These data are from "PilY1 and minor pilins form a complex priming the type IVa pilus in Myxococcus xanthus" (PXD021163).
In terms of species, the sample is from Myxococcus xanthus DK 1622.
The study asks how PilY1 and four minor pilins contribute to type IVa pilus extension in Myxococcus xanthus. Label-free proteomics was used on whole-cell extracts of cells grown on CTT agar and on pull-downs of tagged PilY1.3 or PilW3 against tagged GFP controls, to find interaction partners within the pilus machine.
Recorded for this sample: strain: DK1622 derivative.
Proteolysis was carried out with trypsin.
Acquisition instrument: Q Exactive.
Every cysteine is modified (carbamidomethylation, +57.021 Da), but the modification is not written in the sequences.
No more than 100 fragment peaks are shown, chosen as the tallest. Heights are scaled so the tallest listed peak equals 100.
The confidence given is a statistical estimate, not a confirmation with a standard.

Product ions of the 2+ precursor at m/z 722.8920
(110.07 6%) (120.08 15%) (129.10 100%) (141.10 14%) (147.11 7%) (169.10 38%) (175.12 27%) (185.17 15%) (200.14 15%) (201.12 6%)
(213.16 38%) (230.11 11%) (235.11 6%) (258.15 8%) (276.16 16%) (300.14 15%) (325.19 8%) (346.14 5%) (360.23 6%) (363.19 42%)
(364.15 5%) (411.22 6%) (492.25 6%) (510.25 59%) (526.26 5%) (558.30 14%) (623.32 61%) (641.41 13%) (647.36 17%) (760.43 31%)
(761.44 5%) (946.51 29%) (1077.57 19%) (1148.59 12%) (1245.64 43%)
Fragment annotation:
175.12: y1
760.43: y6
946.51: y7
1148.59: y9
1245.64: y10
623.32: y10(2+)
200.14: b2
300.14: internal PAM
Ranked matches:
- AKPAMWIENTKR (confidence 0.99)
Modifications: none | Precursor error: +2.6 ppm | Matched intensity: 32% | Taxon: Myxococcus xanthus | Observed mass: 1443.769 Da | Order not fixed by the main ion series: A1-K2, A4-M5, I7-K11